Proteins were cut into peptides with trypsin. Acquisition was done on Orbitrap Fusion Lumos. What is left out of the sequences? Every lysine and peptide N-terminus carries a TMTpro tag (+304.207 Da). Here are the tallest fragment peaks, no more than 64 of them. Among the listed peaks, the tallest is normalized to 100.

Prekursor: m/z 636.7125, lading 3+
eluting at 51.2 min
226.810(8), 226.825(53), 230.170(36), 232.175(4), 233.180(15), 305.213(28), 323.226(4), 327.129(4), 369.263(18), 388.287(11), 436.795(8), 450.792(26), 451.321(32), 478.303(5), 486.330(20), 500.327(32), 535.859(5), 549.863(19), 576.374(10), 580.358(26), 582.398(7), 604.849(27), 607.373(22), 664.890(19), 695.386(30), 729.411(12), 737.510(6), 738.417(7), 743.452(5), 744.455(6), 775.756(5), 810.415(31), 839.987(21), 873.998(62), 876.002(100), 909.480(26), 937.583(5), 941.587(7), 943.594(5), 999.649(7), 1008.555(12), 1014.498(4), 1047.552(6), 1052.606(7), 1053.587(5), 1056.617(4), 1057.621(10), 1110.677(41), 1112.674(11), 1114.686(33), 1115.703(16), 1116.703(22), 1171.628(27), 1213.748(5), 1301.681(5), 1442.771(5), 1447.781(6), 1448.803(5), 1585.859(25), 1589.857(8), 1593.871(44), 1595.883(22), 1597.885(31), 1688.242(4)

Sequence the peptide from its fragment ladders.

Neutral mass 1907.116 Da (precursor m/z 636.7125, 3+).

We read the y series from the C-terminus, starting from water plus a proton (19.018):
y1 451.321: +432.303 = K(+304.21)
y2 580.358: +129.037 = E
y3 695.386: +115.028 = D
y4 810.415: +115.029 = D
y5 909.480: +99.065 = V
y6 1008.555: +99.075 = V
y7 1171.628: +163.073 = Y
From the last y ion up to MH+: 736.49 = K(+304.21) with the terminal +304.21

b-ion series, N-terminus onward, starting at 1.007 (a proton):
b1 737.510: +736.503 = K(+304.21) with the terminal +304.21
b3 999.649: +262.139 = maybe V + Y; order not shown
b5 1213.748: +214.099 = maybe D + V; order not shown
The last b ion falls 676.36 short of MH+ minus water, which corresponds to an unread stretch

The spectrum matches KYVVDDEK, whose calculated mass is 1907.119 Da.

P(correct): 99%
Labelled peaks:
500.327	b3++
451.321	y1
810.415	y4
695.386	y3
305.213	intact tag
1171.628	y7
909.480	y5
580.358	y2
450.792	b2++
607.373	b5++
664.890	b6++
549.863	b4++
369.263	b1++
729.411	b7++
1008.555	y6
999.649	b3
737.510	b1
1213.748	b5